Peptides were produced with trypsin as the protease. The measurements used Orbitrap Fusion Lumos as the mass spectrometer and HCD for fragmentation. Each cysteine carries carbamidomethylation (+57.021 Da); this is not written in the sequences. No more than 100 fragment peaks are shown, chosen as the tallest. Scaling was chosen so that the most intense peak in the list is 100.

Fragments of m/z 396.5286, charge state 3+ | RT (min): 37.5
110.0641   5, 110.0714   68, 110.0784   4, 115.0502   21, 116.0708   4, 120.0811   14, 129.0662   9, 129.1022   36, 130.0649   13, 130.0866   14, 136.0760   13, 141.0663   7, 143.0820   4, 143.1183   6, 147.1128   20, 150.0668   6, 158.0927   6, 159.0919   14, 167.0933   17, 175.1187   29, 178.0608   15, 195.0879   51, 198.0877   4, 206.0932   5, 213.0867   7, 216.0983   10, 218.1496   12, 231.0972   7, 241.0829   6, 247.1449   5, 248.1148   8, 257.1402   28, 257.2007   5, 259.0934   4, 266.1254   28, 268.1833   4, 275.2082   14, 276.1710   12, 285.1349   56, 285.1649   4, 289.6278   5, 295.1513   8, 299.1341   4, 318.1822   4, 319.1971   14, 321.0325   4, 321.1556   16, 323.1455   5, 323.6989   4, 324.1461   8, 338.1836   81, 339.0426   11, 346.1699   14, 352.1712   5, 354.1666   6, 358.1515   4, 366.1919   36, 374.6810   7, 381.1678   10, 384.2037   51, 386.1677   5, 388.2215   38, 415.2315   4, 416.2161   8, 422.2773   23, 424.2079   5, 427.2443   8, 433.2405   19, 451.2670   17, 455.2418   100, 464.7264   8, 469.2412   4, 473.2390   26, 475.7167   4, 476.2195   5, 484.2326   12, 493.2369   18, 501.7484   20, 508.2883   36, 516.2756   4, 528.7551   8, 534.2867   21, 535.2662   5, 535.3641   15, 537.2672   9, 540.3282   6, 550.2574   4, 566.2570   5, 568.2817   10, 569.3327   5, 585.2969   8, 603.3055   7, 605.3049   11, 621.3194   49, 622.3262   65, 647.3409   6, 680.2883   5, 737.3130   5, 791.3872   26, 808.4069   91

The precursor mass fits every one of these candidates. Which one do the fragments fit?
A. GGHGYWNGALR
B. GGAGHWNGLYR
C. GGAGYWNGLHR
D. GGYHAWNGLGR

B
Count the b and y ions that match: 3 for A, 12 for B, 5 for C and 3 for D.

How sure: high
Ions assigned:
175.1187 → y1 +R
338.1836 → y2 +Y
451.2670 → y3 +L
508.2883 → y4 +G
622.3262 → y5 +N
808.4069 → y6 +W
473.2390 → y7^2 +H
501.7484 → y8^2 +G
537.2672 → y9^2 +A
115.0502 → b2 +GG
680.2883 → b7
737.3130 → b8 +G
321.1556 → y2-17
605.3049 → y5-17
791.3872 → y6-17
464.7264 → y7-17^2
493.2369 → y8-17^2
528.7551 → y9-17^2
158.0927 → a3
266.1254 → internal AGH
323.1455 → internal GAGH
358.1515 → internal WNG
381.1678 → internal GHW
110.0714 → immonium H
136.0760 → immonium Y
159.0919 → immonium W
Likely co-fragmented peptide: HFVALSTNTAK [z=3] - y1 147.1128, y2 218.1496, b2 285.1349, y3 319.1971, b3 384.2037, y4 433.2405, b4 455.2418, y5 534.2867, y6 621.3194